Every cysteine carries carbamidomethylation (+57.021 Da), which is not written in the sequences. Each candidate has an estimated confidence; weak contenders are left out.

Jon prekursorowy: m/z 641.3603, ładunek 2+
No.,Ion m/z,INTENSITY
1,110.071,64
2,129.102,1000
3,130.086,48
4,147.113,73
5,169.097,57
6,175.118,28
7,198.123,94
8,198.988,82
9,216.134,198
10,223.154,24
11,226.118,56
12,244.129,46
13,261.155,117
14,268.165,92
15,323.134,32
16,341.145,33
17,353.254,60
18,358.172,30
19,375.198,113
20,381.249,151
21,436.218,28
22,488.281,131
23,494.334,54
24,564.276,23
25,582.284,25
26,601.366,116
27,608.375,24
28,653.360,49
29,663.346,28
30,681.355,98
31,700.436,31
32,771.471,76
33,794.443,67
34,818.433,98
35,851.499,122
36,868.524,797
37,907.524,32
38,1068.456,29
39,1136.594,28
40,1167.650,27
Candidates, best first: {"[Gln->pyro-Glu]-QSSKPAVLLNNK": "firm, 99%"}
Mods: cyclisation to pyroglutamate on the N-terminus | Elemental formula: C56H96N16O18 | Mass error: -2.2 ppm | Bonds covered: 8 of 11 | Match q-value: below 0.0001 | Order not shown by the fragments: Q1-K4
Identified fragments:
129.102,y1-H2O
130.086,y1-NH3
147.113,y1
169.097,int PA
198.123,int SK-H2O
216.134,int SK
244.129,y2-NH3
261.155,y2
268.165,int PAV
358.172,y3-NH3
375.198,y3
381.249,int PAVL
488.281,y4
494.334,int PAVLL
564.276,b6-H2O
582.284,b6
601.366,y5
608.375,int PAVLLN
653.360,a7
663.346,b7-H2O
681.355,b7
700.436,y6
771.471,y7
794.443,b8
851.499,y8-NH3
868.524,y8
907.524,b9

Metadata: The sample is from Schistosoma mansoni. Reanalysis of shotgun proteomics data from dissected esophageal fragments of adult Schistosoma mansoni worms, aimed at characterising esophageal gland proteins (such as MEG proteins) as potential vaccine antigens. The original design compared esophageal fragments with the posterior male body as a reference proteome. Recorded for this sample: material: esophageal fragment of adult worm; time: adult, 45 days after mouse infection. The proteins had been digested by trypsin. These spectra were measured on Q Exactive HF.